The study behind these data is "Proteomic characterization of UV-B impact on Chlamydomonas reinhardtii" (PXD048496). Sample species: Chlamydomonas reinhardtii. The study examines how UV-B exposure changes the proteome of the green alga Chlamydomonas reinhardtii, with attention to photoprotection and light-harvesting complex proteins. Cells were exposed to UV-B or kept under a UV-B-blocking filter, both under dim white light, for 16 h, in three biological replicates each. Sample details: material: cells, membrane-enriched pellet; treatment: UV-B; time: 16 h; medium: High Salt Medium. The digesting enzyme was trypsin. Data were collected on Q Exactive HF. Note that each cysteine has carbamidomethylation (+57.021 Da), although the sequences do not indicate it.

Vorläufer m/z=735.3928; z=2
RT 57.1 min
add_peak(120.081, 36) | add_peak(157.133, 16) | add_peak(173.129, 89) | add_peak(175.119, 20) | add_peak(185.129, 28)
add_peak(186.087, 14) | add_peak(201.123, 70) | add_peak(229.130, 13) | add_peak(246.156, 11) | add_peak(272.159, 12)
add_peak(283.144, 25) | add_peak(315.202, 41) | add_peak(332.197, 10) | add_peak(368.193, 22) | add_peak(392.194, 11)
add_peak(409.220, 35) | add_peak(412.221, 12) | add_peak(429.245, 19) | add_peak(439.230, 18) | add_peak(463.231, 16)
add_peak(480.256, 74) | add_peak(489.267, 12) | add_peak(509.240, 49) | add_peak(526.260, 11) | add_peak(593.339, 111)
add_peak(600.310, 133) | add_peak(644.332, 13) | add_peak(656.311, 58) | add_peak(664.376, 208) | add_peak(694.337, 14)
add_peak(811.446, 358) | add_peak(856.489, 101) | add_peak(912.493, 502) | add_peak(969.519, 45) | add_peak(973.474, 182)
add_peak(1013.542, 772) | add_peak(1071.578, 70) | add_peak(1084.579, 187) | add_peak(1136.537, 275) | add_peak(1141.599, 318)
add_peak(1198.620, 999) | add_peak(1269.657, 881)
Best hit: SLAGGATTFALAYAR, firm
Modified residues: none | Cleavages seen: 13 of 14 | Protein: Uncharacterized protein (CHLRE_01g013700v5, A8HPF4) | Position in protein: 210-224 | Organism: Chlamydomonas reinhardtii
Matched peaks:
- imm F, 120.081
- int(LA-CO), 157.133
- a2, 173.129
- y1, 175.119
- int(LA), 185.129
- int(AGG), 186.087
- b2, 201.123
- y2-NH3, 229.130
- y2, 246.156
- b3, 272.159
- int(FAL), 332.197
- b5-H2O, 368.193
- y3-NH3, 392.194
- y3, 409.220
- b6-H2O, 439.230
- y4-NH3, 463.231
- y4, 480.256
- y5, 593.339
- y6, 664.376
- y7, 811.446
- y8, 912.493
- y9, 1013.542
- y10, 1084.579
- y11, 1141.599
- y12, 1198.620
- y13, 1269.657